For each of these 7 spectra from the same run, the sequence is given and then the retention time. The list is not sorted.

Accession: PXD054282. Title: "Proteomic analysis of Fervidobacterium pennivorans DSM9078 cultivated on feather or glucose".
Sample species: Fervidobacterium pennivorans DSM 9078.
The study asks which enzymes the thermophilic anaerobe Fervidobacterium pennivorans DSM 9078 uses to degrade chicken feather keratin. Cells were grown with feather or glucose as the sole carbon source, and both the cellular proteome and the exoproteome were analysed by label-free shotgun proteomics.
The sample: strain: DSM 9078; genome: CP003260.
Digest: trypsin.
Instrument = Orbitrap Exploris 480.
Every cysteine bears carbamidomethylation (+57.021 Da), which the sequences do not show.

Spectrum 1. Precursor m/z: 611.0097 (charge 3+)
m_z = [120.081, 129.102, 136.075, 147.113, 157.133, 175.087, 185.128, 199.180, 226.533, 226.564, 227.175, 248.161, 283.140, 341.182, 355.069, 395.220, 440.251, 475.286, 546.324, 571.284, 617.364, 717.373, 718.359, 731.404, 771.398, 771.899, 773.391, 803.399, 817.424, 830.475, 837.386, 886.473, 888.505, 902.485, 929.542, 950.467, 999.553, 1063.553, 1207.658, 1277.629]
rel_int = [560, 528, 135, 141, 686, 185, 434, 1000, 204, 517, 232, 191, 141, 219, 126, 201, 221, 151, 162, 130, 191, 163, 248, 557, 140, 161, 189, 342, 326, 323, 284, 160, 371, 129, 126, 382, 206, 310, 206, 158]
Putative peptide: IAPDKVMFVVNAANITK
P(correct): 0.99
Explained peaks:
m/z 147.113: y1
m/z 248.161: y2
m/z 475.286: y4
m/z 546.324: y5
m/z 617.364: y6
m/z 731.404: y7
m/z 830.475: y8
m/z 929.542: y9
m/z 1207.658: y11
m/z 185.128: b2
m/z 902.485: b8
m/z 129.102: y1-H2O
m/z 157.133: a2
m/z 341.182: PDK internal
m/z 440.251: PDKV internal
m/z 718.359: PDKVMF internal
m/z 120.081: imm(F)
Elution time: 72.0 minutes

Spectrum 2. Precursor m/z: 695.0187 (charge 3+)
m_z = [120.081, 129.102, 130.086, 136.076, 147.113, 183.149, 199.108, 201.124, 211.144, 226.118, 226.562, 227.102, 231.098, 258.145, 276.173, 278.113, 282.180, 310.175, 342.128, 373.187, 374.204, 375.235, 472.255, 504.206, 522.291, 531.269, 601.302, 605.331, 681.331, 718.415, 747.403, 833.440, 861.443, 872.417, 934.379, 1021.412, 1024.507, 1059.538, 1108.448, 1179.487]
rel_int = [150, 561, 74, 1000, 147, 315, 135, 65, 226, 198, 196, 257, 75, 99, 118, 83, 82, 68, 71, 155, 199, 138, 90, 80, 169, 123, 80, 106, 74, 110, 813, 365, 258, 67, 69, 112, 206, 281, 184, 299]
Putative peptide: FKVTEIDPEYNPQFVEK
P(correct): 0.99
Explained peaks:
m/z 147.113: y1
m/z 522.291: y4
m/z 747.403: y6
m/z 374.204: y6^2+
m/z 861.443: y7
m/z 1024.507: y8
m/z 276.173: b2
m/z 375.235: b3
m/z 605.331: b5
m/z 718.415: b6
m/z 833.440: b7
m/z 1059.538: b9
m/z 129.102: y1-H2O
m/z 130.086: y1-NH3
m/z 258.145: y2-H2O
m/z 199.108: PE-CO internal
m/z 201.124: VT internal
m/z 226.118: PQ internal
m/z 227.102: PE internal
m/z 231.098: TE internal
m/z 278.113: YN internal
m/z 342.128: DPE internal
m/z 373.187: PQF internal
m/z 472.255: PQFV internal
m/z 504.206: PEYN internal
m/z 120.081: imm(F)
m/z 136.076: imm(Y)
Elution time: 67.5 minutes

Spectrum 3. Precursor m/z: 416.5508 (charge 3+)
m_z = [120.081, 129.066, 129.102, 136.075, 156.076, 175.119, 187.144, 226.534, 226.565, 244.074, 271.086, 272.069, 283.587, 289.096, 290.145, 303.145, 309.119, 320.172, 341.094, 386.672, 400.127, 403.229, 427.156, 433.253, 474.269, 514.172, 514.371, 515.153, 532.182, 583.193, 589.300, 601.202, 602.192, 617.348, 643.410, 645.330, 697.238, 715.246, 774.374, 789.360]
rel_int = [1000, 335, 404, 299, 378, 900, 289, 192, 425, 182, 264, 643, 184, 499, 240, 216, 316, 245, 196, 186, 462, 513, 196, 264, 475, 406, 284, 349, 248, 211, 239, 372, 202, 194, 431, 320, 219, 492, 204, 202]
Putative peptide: YRLPDEALDR
P(correct): 0.99
Explained peaks:
m/z 175.119: y1
m/z 290.145: y2
m/z 403.229: y3
m/z 474.269: y4
m/z 320.172: b2
m/z 433.253: b3
m/z 645.330: b5
m/z 774.374: b6
m/z 303.145: b2-NH3
m/z 136.075: imm(Y)
Elution time: 43.4 minutes

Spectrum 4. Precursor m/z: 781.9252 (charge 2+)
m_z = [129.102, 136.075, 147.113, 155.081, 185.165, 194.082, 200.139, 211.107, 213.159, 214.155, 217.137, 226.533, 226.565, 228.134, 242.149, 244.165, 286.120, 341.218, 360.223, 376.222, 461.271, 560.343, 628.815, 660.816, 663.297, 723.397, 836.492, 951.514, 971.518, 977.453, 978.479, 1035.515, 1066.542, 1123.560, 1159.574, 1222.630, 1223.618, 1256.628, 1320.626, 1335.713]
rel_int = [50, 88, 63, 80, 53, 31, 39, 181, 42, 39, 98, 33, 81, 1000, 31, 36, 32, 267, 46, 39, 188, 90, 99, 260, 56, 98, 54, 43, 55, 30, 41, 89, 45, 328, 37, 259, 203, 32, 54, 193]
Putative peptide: VQIVGDDLYVTNVK
P(correct): 0.99
Explained peaks:
m/z 147.113: y1
m/z 360.223: y3
m/z 461.271: y4
m/z 560.343: y5
m/z 723.397: y6
m/z 836.492: y7
m/z 951.514: y8
m/z 1066.542: y9
m/z 1123.560: y10
m/z 1222.630: y11
m/z 1335.713: y12
m/z 228.134: b2
m/z 341.218: b3
m/z 129.102: y1-H2O
m/z 211.107: b2-NH3
m/z 200.139: a2
m/z 185.165: IV-CO internal
m/z 213.159: IV internal
m/z 214.155: QI-CO internal
m/z 242.149: QI internal
m/z 376.222: LYV internal
m/z 136.075: imm(Y)
Elution time: 68.2 minutes

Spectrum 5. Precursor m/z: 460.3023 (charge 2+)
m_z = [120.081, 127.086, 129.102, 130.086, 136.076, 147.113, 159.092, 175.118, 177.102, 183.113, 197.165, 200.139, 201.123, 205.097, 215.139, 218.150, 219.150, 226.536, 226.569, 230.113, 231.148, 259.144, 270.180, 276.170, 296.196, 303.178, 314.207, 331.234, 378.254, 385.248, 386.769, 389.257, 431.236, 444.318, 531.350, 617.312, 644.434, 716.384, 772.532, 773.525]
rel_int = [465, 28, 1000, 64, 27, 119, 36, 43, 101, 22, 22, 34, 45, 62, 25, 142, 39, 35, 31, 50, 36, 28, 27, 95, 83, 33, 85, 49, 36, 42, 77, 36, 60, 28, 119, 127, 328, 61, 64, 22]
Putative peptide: FKISLIAK
P(correct): 0.99
Explained peaks:
m/z 147.113: y1
m/z 218.150: y2
m/z 331.234: y3
m/z 444.318: y4
m/z 531.350: y5
m/z 644.434: y6
m/z 772.532: y7
m/z 386.769: y7^2+
m/z 276.170: b2
m/z 389.257: b3
m/z 129.102: y1-H2O
m/z 130.086: y1-NH3
m/z 200.139: y2-H2O
m/z 201.123: y2-NH3
m/z 314.207: y3-NH3
m/z 378.254: y7-NH3^2+
m/z 259.144: b2-NH3
m/z 385.248: SLIA internal
m/z 120.081: imm(F)
Elution time: 51.1 minutes

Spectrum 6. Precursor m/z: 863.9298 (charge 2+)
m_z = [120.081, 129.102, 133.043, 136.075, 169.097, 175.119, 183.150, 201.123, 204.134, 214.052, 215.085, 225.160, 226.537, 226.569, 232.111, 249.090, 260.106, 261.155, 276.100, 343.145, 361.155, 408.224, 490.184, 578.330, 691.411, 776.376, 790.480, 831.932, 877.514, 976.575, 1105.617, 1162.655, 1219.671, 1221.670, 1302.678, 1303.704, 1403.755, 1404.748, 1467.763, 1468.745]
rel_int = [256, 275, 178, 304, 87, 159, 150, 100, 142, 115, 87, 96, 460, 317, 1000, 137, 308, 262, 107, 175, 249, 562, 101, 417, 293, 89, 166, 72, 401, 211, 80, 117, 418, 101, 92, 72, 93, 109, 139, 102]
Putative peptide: CVTM[Oxidation]GGEVSVLGIFGGK
P(correct): 0.99
Explained peaks:
m/z 204.134: y2
m/z 261.155: y3
m/z 408.224: y4
m/z 578.330: y6
m/z 691.411: y7
m/z 790.480: y8
m/z 877.514: y9
m/z 976.575: y10
m/z 1105.617: y11
m/z 1162.655: y12
m/z 1219.671: y13
m/z 1467.763: y15
m/z 260.106: b2
m/z 361.155: b3
m/z 129.102: y1-H2O
m/z 1403.755: y15-CH4SO
m/z 343.145: b3-H2O
m/z 490.184: b4-H2O
m/z 133.043: a1
m/z 232.111: a2
m/z 831.932: parent-CH4SO^2+
m/z 201.123: VT internal
m/z 249.090: TM[Oxidation] internal
m/z 120.081: imm(F)
m/z 1404.748: y15-CH4SO M+1
Elution time: 86.4 minutes

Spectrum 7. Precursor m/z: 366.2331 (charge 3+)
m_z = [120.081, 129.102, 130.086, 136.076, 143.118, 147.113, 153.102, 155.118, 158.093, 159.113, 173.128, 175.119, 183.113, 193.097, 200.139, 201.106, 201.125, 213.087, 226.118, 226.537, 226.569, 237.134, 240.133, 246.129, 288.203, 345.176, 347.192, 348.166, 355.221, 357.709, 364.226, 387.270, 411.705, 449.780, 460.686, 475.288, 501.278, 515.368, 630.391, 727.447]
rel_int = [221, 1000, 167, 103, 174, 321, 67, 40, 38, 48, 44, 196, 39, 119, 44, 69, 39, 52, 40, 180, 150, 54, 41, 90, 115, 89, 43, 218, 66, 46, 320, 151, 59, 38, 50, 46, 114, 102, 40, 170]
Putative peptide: AKGLPDKVIR
P(correct): 0.98
Explained peaks:
m/z 175.119: y1
m/z 288.203: y2
m/z 387.270: y3
m/z 515.368: y4
m/z 630.391: y5
m/z 727.447: y6
m/z 364.226: y6^2+
m/z 200.139: b2
m/z 158.093: y1-NH3
m/z 355.221: y6-H2O^2+
m/z 183.113: b2-NH3
m/z 240.133: b3-NH3
m/z 120.081: b3-H2O^2+
Elution time: 19.8 minutes